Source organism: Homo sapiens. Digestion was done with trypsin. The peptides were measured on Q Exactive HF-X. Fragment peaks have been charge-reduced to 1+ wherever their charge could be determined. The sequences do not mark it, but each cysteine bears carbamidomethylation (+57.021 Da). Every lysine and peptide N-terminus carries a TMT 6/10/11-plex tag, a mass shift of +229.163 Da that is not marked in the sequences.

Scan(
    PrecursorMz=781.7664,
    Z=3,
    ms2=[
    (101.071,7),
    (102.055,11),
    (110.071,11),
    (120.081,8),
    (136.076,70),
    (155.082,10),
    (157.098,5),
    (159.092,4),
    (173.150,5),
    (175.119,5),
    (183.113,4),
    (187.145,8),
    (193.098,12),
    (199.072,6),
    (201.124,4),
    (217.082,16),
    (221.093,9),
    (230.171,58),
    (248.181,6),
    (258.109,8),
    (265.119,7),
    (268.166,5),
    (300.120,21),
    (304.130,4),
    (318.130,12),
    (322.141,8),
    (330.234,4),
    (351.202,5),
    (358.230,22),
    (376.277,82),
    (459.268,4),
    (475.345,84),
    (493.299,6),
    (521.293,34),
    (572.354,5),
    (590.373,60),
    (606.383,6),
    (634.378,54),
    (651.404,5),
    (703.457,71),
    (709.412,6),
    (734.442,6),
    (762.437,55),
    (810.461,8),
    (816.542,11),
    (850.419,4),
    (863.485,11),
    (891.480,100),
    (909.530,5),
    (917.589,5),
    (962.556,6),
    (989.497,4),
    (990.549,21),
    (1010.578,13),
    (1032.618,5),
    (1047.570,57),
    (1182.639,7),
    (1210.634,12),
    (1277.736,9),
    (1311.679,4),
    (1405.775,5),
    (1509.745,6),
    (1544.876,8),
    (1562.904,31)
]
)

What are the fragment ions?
[(101.071, "immonium Q"), (102.055, "immonium E"), (136.076, "immonium Y"), (157.098, "internal VG"), (193.098, "internal GY-CO"), (199.072, "internal TD-H2O"), (217.082, "internal TD"), (221.093, "internal GY"), (230.171, "intact tag"), (258.109, "internal QE"), (265.119, "internal YT"), (300.120, "internal TDT-H2O"), (304.130, "internal GYT-H2O"), (318.130, "internal TDT"), (322.141, "internal GYT"), (330.234, "a_1+"), (358.230, "b_1+"), (376.277, "y_1+"), (475.345, "y_2+"), (493.299, "a_2+"), (521.293, "b_2+"), (590.373, "y_3+"), (606.383, "a_3+"), (634.378, "b_3+"), (703.457, "y_4+"), (734.442, "a_4+"), (762.437, "b_4+"), (816.542, "y_5+"), (863.485, "a_5+"), (891.480, "b_5+"), (917.589, "y_6+"), (962.556, "a_6+"), (990.549, "b_6+"), (1032.618, "y_7+"), (1047.570, "b_7+"), (1182.639, "a_8+"), (1210.634, "b_8+"), (1311.679, "b_9+"), (1509.745, "b_11-H2O+")]

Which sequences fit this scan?
QYLQEVGYTDTILDVK
Confidence in the match: 99%